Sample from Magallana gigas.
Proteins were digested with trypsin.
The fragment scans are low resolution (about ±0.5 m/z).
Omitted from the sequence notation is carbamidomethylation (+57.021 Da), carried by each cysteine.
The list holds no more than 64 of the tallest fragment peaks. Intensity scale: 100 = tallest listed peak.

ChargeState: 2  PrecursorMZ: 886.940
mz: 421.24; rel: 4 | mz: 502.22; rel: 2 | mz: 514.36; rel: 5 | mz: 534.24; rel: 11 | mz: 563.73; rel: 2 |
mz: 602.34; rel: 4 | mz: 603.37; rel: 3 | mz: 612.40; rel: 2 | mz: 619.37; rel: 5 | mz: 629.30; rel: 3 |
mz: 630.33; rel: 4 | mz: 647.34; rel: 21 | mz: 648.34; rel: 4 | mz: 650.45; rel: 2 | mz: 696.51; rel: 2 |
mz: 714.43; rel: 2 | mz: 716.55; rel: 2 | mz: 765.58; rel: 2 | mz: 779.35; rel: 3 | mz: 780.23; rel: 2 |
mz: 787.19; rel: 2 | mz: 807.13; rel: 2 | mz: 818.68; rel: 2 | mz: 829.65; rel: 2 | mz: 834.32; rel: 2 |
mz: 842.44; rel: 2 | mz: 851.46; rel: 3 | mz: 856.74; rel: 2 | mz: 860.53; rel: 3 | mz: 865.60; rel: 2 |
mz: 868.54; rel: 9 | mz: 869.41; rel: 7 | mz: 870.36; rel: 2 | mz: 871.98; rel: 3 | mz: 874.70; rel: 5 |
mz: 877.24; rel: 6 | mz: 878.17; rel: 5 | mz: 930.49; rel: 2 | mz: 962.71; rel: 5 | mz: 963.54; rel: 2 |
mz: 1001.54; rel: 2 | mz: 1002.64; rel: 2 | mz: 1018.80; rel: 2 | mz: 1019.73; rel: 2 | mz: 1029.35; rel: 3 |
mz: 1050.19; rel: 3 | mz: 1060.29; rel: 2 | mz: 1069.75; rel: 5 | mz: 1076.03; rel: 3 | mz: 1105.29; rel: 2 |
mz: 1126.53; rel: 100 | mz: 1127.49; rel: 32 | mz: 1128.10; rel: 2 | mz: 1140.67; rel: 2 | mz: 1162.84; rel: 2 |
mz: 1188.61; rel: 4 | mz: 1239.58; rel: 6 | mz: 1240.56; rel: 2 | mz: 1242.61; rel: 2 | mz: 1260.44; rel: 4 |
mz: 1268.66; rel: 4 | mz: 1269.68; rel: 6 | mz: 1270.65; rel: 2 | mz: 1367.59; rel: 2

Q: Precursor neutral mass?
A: M = (m/z − 1.00728) × 2 = 1771.865 Da.

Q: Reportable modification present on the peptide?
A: No modifications to list.

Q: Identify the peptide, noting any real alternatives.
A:
1) IYEQIPSYEFLNEK - almost certain

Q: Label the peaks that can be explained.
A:
y9: 1126.53
y9+i: 1127.49
b5: 647.34
b4: 534.24
y10: 1239.58
a5: 619.37
b5+i: 648.34
b5-NH3: 630.33
b5-H2O: 629.30
y6: 779.35
y8: 1029.35
y11: 1367.59
y10+i: 1240.56
y5: 650.45
y9²⁺: 563.73

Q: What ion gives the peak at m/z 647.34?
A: m/z 647.34 is labelled b5, which refers to the first 5 residues (IYEQI), charge 1+.

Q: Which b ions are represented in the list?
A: b4 and b5.

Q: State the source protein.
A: AAA+ ATPase domain-containing protein (A0A8W8L2F1), residues 1599 to 1612 (shared; other genes: 1).